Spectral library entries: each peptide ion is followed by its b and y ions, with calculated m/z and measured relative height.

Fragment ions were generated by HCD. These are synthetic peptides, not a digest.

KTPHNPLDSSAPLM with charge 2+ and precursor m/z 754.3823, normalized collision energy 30
150.058 (50) [y1]; 230.150 (40) [b2]; 263.142 (160) [y2]; 360.195 (1000) [y3]; 431.232 (90) [y4]
452.238 (30) [b8++]; 464.262 (50) [b4]; 495.754 (20) [b9++]; 539.270 (50) [b10++]; 574.788 (230) [b11++]
578.305 (120) [b5]; 605.296 (30) [y6]; 623.315 (320) [b12++]; 675.357 (30) [b6]; 679.857 (150) [b13++]
788.441 (40) [b7]; 903.468 (80) [b8]; 930.460 (50) [y9]; 990.500 (30) [b9]; 1077.532 (60) [b10]
1148.569 (680) [b11]; 1278.615 (30) [y12]; 1358.706 (20) [b13]

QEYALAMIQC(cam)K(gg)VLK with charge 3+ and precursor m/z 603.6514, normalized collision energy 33
147.113 (430) [y1]; 258.108 (130) [b2]; 260.197 (250) [y2]; 359.265 (110) [y3]; 381.221 (60) [y5++]
421.172 (90) [b3]; 445.250 (60) [y6++]; 492.209 (100) [b4]; 501.792 (120) [y7++]; 567.312 (110) [y8++]
601.403 (190) [y4]; 602.831 (110) [y9++]; 605.293 (110) [b5]; 676.330 (360) [b6]; 694.891 (50) [y11++]
761.434 (770) [y5]; 807.371 (110) [b7]; 889.492 (1000) [y6]; 1002.576 (510) [y7]; 1133.617 (220) [y8]
1204.654 (150) [y9]

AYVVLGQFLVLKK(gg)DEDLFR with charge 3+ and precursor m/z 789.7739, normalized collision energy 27
175.119 (50) [y1]; 235.108 (400) [b2]; 334.176 (360) [b3]; 433.245 (180) [b4]; 435.271 (60) [y3]
546.329 (70) [b5]; 550.298 (30) [y4]; 688.880 (50) [y10++]; 745.422 (40) [y11++]; 794.368 (30) [y6]
818.956 (80) [y12++]; 882.986 (60) [y13++]; 911.497 (1000) [y14++]; 968.039 (710) [y15++]; 1017.573 (690) [y16++]
1036.506 (80) [y7]; 1067.107 (330) [y17++]; 1277.685 (70) [y9]; 1376.753 (40) [y10]

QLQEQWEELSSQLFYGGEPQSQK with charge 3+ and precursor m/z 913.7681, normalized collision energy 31
147.113 (110) [y1]; 242.150 (130) [b2]; 275.171 (40) [y2]; 362.203 (260) [y3]; 370.208 (70) [b3]
499.251 (70) [b4]; 570.770 (30) [y10++]; 587.315 (1000) [y5]; 627.310 (270) [b5]; 716.357 (90) [y6]
734.857 (30) [y13++]; 773.379 (240) [y7]; 813.389 (160) [b6]; 830.400 (850) [y8]; 942.432 (120) [b7]
993.464 (640) [y9]; 1071.474 (270) [b8]; 1140.532 (580) [y10]; 1184.558 (140) [b9]; 1253.616 (200) [y11]
1271.590 (40) [b10]; 1358.622 (30) [b11]; 1468.707 (90) [y13]

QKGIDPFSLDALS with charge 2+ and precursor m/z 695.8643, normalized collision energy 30
106.050 (110) [y1]; 219.134 (610) [y2]; 257.161 (70) [b2]; 290.171 (70) [y3]; 393.711 (60) [b7++]
405.198 (30) [y4]; 427.266 (130) [b4]; 437.227 (140) [b8++]; 493.769 (70) [b9++]; 551.282 (1000) [b10++]
586.801 (510) [b11++]; 639.346 (40) [b6]; 643.343 (70) [b12++]; 786.414 (140) [b7]; 849.435 (140) [y8]
873.446 (140) [b8]; 986.531 (100) [b9]; 1101.557 (150) [b10]; 1134.568 (40) [y11]; 1172.595 (550) [b11]

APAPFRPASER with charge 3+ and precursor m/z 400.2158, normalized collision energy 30
169.097 (180) [b2]; 175.119 (160) [y1]; 240.134 (20) [b3]; 358.196 (20) [y6++]; 431.730 (60) [y7++]
480.257 (1000) [y8++]; 515.775 (590) [y9++]; 559.283 (110) [y5]; 564.301 (230) [y10++]

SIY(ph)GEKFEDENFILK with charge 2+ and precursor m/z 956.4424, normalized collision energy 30
147.113 (520) [y1]; 201.123 (430) [b2]; 260.197 (1000) [y2]; 373.281 (120) [y3]; 444.153 (560) [b3]
520.349 (190) [y4]; 630.217 (370) [b5]; 634.392 (180) [y5]; 639.750 (110) [b10++]; 696.771 (470) [b11++]
763.435 (150) [y6]; 770.306 (410) [b12++]; 856.384 (790) [y13++]; 878.462 (200) [y7]; 1007.504 (350) [y8]
1034.423 (110) [b8]; 1149.450 (140) [b9]; 1154.573 (640) [y9]; 1282.668 (160) [y10]; 1392.536 (150) [b11]
1468.732 (180) [y12]; 1539.604 (140) [b12]

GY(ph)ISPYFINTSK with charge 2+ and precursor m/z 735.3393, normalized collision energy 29
147.113 (30) [y1]; 234.145 (10) [y2]; 301.058 (910) [b2]; 335.193 (40) [y3]; 414.142 (440) [b3]
449.235 (170) [y4]; 485.256 (110) [y8++]; 501.174 (210) [b4]; 528.772 (20) [y9++]; 562.320 (110) [y5]
709.388 (140) [y6]; 872.451 (80) [y7]; 908.359 (30) [b7]; 969.504 (1000) [y8]; 1056.536 (620) [y9]
1169.620 (150) [y10]

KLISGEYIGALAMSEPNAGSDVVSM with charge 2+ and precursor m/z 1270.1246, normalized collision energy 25
237.090 (40) [y2]; 336.159 (40) [y3]; 355.270 (110) [b3]; 442.302 (40) [b4]; 550.254 (50) [y5]
628.366 (110) [b6]; 637.286 (40) [y6]; 694.308 (70) [y7]; 765.345 (80) [y8]; 791.430 (140) [b7]
904.514 (470) [b8]; 923.474 (100) [b18++]; 961.535 (80) [b9]; 976.440 (1000) [y10]; 995.501 (50) [b20++]
1032.572 (290) [b10]; 1053.015 (230) [b21++]; 1102.549 (510) [b22++]; 1105.483 (170) [y11]; 1145.656 (450) [b11]
1152.083 (540) [b23++]; 1192.515 (190) [y12]; 1195.599 (180) [b24++]; 1216.694 (270) [b12]; 1323.556 (70) [y13]
1347.734 (260) [b13]; 1434.766 (70) [b14]; 1563.809 (160) [b15]

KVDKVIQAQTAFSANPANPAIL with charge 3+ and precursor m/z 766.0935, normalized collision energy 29
132.102 (90) [y1]; 245.186 (295) [y2]; 343.198 (38) [b3]; 413.276 (321) [y4]; 471.293 (38) [b4]
505.803 (26) [b9++]; 556.327 (38) [b10++]; 570.361 (38) [b5]; 591.846 (90) [b11++]; 598.356 (38) [y6]
665.380 (77) [b12++]; 683.445 (64) [b6]; 695.409 (38) [y7]; 708.896 (77) [b13++]; 744.414 (141) [b14++]
801.436 (1000) [b15++]; 811.504 (64) [b7]; 849.962 (51) [b16++]; 882.541 (64) [b8]; 885.481 (179) [b17++]
942.502 (436) [b18++]; 991.029 (26) [b19++]; 1010.599 (64) [b9]; 1026.547 (128) [b20++]; 1111.647 (26) [b10]
1182.684 (51) [b11]; 1329.753 (38) [b12]; 1487.822 (38) [b14]; 1601.865 (77) [b15]

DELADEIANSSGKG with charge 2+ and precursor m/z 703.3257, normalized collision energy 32
204.134 (50) [y2]; 245.077 (1000) [b2]; 261.156 (80) [y3]; 348.188 (110) [y4]; 358.161 (380) [b3]
429.198 (140) [b4]; 435.220 (140) [y5]; 544.225 (30) [b5]; 549.263 (190) [y6]; 581.291 (10) [y12++]
620.300 (390) [y7]; 673.268 (50) [b6]; 733.384 (240) [y8]; 862.427 (140) [y9]; 977.453 (350) [y10]
1048.491 (390) [y11]; 1161.575 (90) [y12]